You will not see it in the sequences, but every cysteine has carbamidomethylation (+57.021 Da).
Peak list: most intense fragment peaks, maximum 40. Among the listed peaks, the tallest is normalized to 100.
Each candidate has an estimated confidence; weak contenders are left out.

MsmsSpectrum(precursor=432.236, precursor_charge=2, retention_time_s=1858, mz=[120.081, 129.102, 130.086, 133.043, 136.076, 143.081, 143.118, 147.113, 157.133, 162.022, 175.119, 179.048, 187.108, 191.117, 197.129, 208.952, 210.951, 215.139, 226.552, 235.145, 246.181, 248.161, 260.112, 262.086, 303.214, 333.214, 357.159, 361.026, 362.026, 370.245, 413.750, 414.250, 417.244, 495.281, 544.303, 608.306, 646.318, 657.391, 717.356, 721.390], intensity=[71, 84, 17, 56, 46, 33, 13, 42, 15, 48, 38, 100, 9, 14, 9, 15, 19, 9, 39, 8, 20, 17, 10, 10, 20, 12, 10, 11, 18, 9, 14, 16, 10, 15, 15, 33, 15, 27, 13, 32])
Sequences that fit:
1. AALNM[Oxidation]VTK: 98%
Mods: oxidation on M5 | Formula: C36H66N10O12S | Calculated mass: 862.4582 Da | Backbone bonds with an ion: 4 of 7 | Taxon: Fervidobacterium changbaicum | Observed mass: 862.457 Da | Order not shown by the fragments: N4-V6
Fragment assignments: 129.102: y(1)-H2O, 130.086: y(1)-NH3, 143.081: b(2), 147.113: y(1), 248.161: y(2), 608.306: y(5), 657.391: y(6)-CH4SO, 717.356: b(7), 721.390: y(6)

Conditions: This one is from Fervidobacterium changbaicum. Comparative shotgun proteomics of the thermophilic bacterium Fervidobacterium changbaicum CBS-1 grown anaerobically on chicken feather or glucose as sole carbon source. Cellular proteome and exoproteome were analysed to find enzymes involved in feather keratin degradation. Sample conditions: strain: CBS-1; genome: CP026721. Protease used: trypsin. What were the spectra measured on? Orbitrap Exploris 480.